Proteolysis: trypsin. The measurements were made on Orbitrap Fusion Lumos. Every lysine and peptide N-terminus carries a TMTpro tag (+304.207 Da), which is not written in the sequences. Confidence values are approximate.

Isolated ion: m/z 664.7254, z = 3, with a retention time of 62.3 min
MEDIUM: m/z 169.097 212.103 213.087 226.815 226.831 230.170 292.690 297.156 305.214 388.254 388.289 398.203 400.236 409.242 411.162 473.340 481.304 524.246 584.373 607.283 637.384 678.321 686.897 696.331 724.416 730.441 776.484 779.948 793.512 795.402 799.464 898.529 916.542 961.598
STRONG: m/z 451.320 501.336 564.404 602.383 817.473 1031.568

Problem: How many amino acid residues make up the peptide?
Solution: It contains 13 residues.

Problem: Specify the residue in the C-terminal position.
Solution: The residue is lysine (K).

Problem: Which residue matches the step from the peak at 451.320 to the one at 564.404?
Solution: The observed gap, 113.084, agrees with the residue mass of leucine or isoleucine (L/I), 113.084.

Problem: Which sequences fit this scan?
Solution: PVTQSVDPAQTLK
Match confidence: near certain

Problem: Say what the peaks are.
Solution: int PA 169.097 | int DP 213.087 | int PAQ 297.156 | tag ion 305.214 | y4-H2O^2 388.254 | int PAQT 398.203 | y1 451.320 | a2 473.340 | y6^2 481.304 | b2 501.336 | y2 564.404 | b3-H2O 584.373 | b3 602.383 | y10-H2O^2 686.897 | b4 730.441 | y4-NH3 776.484 | y4 793.512 | b5-H2O 799.464 | b5 817.473 | b6-H2O 898.529 | b6 916.542 | y6 961.598 | b7 1031.568